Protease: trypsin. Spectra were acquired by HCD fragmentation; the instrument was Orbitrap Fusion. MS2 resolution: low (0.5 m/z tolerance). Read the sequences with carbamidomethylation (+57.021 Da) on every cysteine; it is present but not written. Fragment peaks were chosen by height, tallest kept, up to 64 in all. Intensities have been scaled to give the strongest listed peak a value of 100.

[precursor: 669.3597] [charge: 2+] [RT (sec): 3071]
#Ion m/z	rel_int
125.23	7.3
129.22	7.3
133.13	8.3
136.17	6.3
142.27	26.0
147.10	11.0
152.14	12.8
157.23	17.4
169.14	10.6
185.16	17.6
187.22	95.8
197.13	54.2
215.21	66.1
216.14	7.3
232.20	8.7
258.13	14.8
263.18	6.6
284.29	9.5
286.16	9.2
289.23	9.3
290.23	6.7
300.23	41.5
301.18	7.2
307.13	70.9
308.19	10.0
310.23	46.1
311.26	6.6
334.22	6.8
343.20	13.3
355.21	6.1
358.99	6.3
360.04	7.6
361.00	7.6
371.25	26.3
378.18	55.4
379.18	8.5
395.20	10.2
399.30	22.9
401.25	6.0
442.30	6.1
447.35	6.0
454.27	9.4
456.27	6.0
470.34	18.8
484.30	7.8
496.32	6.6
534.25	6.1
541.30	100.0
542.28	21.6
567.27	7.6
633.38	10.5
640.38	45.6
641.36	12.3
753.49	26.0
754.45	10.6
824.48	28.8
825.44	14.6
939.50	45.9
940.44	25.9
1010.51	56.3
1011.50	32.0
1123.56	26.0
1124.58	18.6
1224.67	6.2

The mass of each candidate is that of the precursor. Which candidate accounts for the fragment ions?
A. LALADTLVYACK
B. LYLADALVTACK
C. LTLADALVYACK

Which one? C, LTLADALVYACK.

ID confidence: high
Assigned peaks:
y4	541.30
a2	187.22
y2	307.13
b2	215.21
y9	1010.51
y3	378.18
b2-H2O	197.13
b3-H2O	310.23
y8	939.50
y5	640.38
a3	300.23
y9 iso1	1011.50
y7	824.48
a4	371.25
y10	1123.56
y6	753.49
y8 iso1	940.44
b4	399.30
y4 iso1	542.28
y8 2+	470.34
y10 iso1	1124.58
y7 iso1	825.44
y5 iso1	641.36
y1	147.10
y6 iso1	754.45
y2-H2O	289.23
y3 iso1	379.18
b6-H2O	567.27
y1-H2O	129.22
b5-H2O	496.32
immonium Y	136.17
y11	1224.67